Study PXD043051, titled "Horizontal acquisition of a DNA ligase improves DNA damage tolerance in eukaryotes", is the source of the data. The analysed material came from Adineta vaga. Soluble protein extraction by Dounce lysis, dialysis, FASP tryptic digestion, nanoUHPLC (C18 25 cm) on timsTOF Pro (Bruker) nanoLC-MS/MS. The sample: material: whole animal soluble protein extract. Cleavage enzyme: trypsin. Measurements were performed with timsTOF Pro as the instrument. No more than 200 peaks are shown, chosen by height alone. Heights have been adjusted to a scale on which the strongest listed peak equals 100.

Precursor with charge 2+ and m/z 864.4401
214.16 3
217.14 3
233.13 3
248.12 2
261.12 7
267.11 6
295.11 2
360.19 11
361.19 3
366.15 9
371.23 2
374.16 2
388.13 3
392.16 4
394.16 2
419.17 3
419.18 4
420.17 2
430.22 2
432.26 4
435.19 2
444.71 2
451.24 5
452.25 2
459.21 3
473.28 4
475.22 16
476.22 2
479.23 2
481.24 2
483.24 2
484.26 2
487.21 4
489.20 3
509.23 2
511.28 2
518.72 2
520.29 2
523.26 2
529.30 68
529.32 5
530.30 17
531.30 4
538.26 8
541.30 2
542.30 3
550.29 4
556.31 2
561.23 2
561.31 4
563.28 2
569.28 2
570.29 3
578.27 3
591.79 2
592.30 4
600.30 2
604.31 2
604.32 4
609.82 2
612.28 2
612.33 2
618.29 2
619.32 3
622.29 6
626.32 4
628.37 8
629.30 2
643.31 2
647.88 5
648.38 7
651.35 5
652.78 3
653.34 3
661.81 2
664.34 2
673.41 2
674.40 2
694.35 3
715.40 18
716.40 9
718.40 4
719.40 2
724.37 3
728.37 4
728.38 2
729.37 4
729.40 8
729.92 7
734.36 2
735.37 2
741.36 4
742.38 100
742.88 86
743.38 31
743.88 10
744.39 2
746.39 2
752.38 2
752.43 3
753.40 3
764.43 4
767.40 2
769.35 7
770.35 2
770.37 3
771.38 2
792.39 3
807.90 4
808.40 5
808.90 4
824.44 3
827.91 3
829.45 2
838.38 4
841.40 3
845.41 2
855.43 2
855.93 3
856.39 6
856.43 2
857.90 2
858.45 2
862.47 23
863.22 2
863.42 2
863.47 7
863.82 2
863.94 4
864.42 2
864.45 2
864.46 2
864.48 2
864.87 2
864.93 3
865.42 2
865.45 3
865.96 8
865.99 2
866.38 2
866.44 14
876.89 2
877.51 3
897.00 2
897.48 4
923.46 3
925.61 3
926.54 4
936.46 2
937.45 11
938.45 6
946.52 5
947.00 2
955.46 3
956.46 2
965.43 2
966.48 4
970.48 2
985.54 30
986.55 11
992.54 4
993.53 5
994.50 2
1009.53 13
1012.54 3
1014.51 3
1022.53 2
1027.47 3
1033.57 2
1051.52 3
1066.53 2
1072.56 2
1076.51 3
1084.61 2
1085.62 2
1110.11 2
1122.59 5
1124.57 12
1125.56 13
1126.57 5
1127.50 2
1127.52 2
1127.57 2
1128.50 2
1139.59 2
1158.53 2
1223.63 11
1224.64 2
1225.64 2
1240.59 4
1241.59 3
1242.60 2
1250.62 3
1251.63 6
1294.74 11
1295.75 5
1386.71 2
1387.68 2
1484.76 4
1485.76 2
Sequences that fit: {"LMPYVDFFSVPLDGK": 0.99}
Calculated monoisotopic mass: 1726.8640 Da; Mass error: +0.9 ppm; Matched intensity: 49%; Bonds covered: 10 of 14; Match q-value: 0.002; Measured neutral mass: 1726.866 Da; Residues whose order the peaks leave open: P11-K15
Peak assignments: {"529.30": "y5", "628.37": "y6", "715.40": "y7", "862.47": "y8", "1009.53": "y9", "1124.57": "y10", "1223.63": "y11", "612.33": "y11^2+", "1386.71": "y12", "742.38": "y13^2+", "807.90": "y14^2+", "604.32": "b5", "511.28": "y5-H2O", "217.14": "a2", "855.43": "parent-H2O^2+", "855.93": "parent-NH3^2+", "864.45": "parent^2+", "360.19": "int(PYV)", "392.16": "int(MPY)", "475.22": "int(PYVD)", "481.24": "int(FFSV)", "622.29": "int(PYVDF)", "769.35": "int(PYVDFF)", "530.30": "y5 iso1", "531.30": "y5 iso2", "716.40": "y7 iso1", "742.88": "y13^2+ iso1", "743.38": "y13^2+ iso2", "743.88": "y13^2+ iso3", "808.40": "y14^2+ iso1", "808.90": "y14^2+ iso2", "856.43": "parent-NH3^2+ iso1", "863.47": "y8 iso1", "1125.56": "y10 iso1", "1126.57": "y10 iso2", "1127.57": "y10 iso3", "1224.64": "y11 iso1", "1225.64": "y11 iso2"}